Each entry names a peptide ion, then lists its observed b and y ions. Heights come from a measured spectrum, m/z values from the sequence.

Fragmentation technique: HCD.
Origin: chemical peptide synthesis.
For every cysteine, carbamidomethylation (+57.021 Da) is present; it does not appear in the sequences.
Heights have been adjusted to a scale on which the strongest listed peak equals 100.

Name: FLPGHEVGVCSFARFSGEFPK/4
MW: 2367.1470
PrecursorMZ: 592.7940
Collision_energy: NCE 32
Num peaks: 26
147.1128 7 y1
244.1656 53 y2
261.1598 20 b2
391.2340 11 y3
478.2274 2 y12^3+
519.7720 1 y9^2+
593.3062 12 y10^2+
636.8222 13 y11^2+
651.9807 53 y17^3+
659.9807 1 b18^3+
664.3301 3 y6
670.9879 18 y18^3+
703.3388 100 y19^3+
716.8375 23 y12^2+
741.0335 5 y20^3+
766.3718 7 y13^2+
794.8824 43 y14^2+
811.3985 3 y7
837.4254 3 b8
844.4167 41 y15^2+
908.9380 34 y16^2+
977.4674 3 y17^2+
989.4674 1 b18^2+
1005.9781 5 y18^2+
1038.5367 2 y9
1272.6372 2 y11

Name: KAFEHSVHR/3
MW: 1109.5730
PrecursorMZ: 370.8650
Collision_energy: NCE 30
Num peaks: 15
156.5926 2 y2^2+
175.1190 92 y1
249.6428 4 y4^2+
307.1583 4 b5^2+
312.1779 36 y2
318.1722 55 y5^2+
347.2078 4 b3
382.6935 15 y6^2+
411.2463 34 y3
456.2278 19 y7^2+
476.2504 4 b4
491.7463 40 y8^2+
498.2783 100 y4
635.3372 32 y5
764.3798 25 y6

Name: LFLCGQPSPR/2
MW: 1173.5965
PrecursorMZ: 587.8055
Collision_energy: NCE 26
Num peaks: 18
175.1190 1 y1
261.1598 92 b2
272.1717 8 y2
359.2037 5 y3
374.2438 19 b3
401.1872 11 y7^2+
456.2565 75 y4
457.7293 56 y8^2+
531.2635 17 y9^2+
534.2745 6 b4
584.3151 7 y5
591.2960 2 b5
641.3365 57 y6
719.3545 13 b6
801.3672 94 y7
903.4393 2 b8
914.4512 100 y8
1061.5197 8 y9